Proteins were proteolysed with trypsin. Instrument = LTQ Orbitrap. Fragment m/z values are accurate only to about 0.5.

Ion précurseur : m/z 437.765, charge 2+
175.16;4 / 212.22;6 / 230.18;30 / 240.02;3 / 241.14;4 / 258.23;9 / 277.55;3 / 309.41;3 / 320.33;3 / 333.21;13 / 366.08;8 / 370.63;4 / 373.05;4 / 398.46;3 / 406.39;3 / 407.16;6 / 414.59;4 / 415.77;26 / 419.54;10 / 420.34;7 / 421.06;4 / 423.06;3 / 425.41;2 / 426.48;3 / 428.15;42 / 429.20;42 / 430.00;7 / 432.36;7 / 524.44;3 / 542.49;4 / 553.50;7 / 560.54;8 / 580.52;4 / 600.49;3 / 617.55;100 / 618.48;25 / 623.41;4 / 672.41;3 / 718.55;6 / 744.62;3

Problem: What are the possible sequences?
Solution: [Carbamidomethyl]-SLGKVGTR
Probability correct: 0.85
Alternative assignments: none close

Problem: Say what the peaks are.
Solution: 175.16 (y1) | 333.21 (y3) | 432.36 (y4) | 560.54 (y5) | 617.55 (y6) | 366.08 (y7++) | 258.23 (b2) | 600.49 (y6-NH3) | 425.41 (b4-H2O) | 524.44 (b5-H2O) | 230.18 (a2) | 429.20 (p-H2O++) | 618.48 (y6 iso1)

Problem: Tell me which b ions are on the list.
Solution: b2.